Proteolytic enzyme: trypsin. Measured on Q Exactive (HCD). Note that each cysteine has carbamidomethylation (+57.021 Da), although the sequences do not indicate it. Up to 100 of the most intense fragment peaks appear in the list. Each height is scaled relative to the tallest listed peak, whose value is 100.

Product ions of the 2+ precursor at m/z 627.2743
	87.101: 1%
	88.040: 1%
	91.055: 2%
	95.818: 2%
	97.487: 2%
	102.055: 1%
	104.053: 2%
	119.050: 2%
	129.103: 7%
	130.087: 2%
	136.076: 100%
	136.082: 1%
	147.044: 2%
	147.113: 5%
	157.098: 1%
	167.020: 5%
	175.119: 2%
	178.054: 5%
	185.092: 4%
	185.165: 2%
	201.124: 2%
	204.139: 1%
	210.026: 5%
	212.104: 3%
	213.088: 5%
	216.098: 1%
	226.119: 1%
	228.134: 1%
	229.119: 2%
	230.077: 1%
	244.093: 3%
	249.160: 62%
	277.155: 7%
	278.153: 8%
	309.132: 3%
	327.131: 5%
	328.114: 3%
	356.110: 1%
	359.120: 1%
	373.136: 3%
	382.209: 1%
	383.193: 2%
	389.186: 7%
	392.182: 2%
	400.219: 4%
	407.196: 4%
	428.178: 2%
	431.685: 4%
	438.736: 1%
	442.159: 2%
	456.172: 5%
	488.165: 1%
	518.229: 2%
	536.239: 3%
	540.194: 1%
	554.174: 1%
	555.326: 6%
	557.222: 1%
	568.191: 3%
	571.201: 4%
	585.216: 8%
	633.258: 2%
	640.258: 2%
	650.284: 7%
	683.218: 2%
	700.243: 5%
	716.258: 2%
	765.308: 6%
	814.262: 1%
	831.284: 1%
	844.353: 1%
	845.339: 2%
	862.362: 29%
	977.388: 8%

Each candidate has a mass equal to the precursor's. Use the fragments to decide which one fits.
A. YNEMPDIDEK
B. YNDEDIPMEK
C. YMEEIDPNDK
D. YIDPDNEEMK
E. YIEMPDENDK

The answer is D. Matches (b and y ions) = 1 for A, 2 for B, 1 for C, 11 for D and 3 for E.

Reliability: 99%
Peak assignments: D immonium 88.04, E immonium 102.06, M immonium 104.05, y1-H2O+ 129.10, y1-NH3+ 130.09, Y immonium 136.08, y1+ 147.11, internal-DP-CO 185.09, internal-ID-CO 201.12, internal-DP 213.09, internal-NE-CO 216.10, internal-ID 229.12, internal-DN 230.08, internal-NE 244.09, a2+ 249.16, b2+ 277.16, y2+ 278.15, internal-PDN 327.13, internal-DPD 328.11, internal-DNE 359.12, internal-NEE 373.14, y3-H2O+ 389.19, b3+ 392.18, y3+ 407.20, y7++ 431.69, internal-DPDN 442.16, internal-PDNE 456.17, internal-DNEE 488.17, y4-H2O+ 518.23, y4+ 536.24, internal-PDNEE 585.22, y5-NH3+ 633.26, y5+ 650.28, internal-PDNEEM 716.26, y6+ 765.31, y7-H2O+ 844.35, y7-NH3+ 845.34, y7+ 862.36, y8+ 977.39